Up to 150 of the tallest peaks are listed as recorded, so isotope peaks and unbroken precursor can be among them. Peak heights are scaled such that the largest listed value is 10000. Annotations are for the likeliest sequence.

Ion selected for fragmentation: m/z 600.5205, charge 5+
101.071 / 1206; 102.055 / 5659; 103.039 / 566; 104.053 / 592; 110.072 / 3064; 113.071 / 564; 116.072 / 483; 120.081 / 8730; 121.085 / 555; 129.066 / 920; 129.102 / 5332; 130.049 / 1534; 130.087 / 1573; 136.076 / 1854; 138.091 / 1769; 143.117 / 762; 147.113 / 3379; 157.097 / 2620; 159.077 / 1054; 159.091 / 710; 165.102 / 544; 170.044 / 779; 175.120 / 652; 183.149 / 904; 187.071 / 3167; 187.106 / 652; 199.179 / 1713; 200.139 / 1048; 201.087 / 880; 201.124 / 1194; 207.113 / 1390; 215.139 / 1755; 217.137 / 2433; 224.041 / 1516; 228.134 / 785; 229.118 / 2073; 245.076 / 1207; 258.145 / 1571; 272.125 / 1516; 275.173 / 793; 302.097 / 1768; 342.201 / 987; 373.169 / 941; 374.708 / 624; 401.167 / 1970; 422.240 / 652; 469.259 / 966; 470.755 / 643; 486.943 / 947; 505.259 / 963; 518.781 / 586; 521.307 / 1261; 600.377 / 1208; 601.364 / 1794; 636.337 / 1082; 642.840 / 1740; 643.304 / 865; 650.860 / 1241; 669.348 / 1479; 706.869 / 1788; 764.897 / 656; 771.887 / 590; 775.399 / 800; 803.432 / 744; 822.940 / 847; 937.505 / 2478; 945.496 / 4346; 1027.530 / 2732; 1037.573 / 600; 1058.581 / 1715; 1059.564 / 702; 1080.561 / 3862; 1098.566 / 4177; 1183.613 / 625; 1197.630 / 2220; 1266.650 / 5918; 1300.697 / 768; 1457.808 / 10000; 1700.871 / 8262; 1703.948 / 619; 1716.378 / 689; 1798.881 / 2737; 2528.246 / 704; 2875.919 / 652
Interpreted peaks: 101.07 immonium Q, 102.06 immonium E, 110.07 immonium H, 120.08 immonium F, 121.09 immonium F isotope, 129.07 internal AG, 129.10 y1-H2O+, 130.09 y1-NH3+, 138.09 y2++, 147.11 y1+, 159.08 internal SA, 187.07 internal GE, 187.11 internal VS, 200.14 internal LN-CO, 201.12 internal LS, 228.13 internal LN, 229.12 internal DL, 258.15 y2-NH3+, 275.17 y2+, 342.20 internal EVI, 422.24 y3+, 470.76 b8++, 505.26 b9-H2O++, 521.31 y4+, 636.34 y5+, 642.84 b12++, 669.35 b13-H2O++, 706.87 b14++, 803.43 b7+, 1027.53 b9+, 1080.56 b10-H2O+, 1098.57 b10+, 1197.63 b11+, 1266.65 b12-H2O+, 1457.81 y12+
Shortlist:
* RFDLSALHSAVSAGEPLNREVIDVFQK, 99%
Elemental formula: C133H212N38O41
Calculated mass: 2997.5672 Da
Mass error: -0.4 ppm
Matched intensity: 56%
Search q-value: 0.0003
Species: Bacillus subtilis
Neutral mass: 2997.566 Da
Residues the ladder does not order: R1-L7, A13-G14, P16-I22

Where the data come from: The origin of the sample is Bacillus subtilis subsp. subtilis str. 168. Experimental condition: strain: 168. The digestion used trypsin. Source instrument: Q Exactive.